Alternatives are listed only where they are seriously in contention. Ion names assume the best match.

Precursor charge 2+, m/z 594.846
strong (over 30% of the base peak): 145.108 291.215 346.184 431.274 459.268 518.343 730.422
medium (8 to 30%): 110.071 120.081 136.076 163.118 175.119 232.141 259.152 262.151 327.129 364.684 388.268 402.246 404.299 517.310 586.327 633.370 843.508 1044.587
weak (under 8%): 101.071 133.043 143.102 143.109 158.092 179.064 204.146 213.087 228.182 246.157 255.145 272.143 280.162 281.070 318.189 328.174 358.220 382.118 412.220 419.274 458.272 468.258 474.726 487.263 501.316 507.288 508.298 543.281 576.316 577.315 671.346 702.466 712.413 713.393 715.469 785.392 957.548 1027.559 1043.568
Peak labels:
* 145.108 = whole tag
* 204.146 = a1
* 213.087 = PD internal
* 232.141 = b1
* 291.215 = y1
* 318.189 = a2
* 327.129 = PDN internal
* 328.174 = b2-H2O
* 346.184 = b2
* 404.299 = y2
* 431.274 = a3
* 459.268 = b3
* 501.316 = y3-NH3
* 518.343 = y3
* 586.327 = p-NH3++
* 633.370 = y4
* 671.346 = b5
* 712.413 = y5-H2O
* 713.393 = y5-NH3
* 730.422 = y5
* 785.392 = b6
* 843.508 = y6
* 957.548 = y7
Best candidate: (+144.10)-SNLPDNLK(+144.10)
Assignment confidence: confident, 99%
PTMs: an iTRAQ 4-plex tag on the N-terminus and an iTRAQ 4-plex tag on K8
Bond coverage: 7 of 7
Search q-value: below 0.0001
Protein: Cytoplasmic dynein 1 heavy chain 1 (Dync1h1, Q9JHU4)
Species: Mus musculus
Stretches of unproven order: none

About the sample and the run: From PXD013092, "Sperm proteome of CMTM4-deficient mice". The sample was taken from Mus musculus. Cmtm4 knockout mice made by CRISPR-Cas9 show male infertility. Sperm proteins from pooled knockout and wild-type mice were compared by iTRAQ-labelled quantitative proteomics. Sample details: material: sperm; itraq mix: Cmtm4 knockout and wild type. Digestion: trypsin. MS instrument: Q Exactive.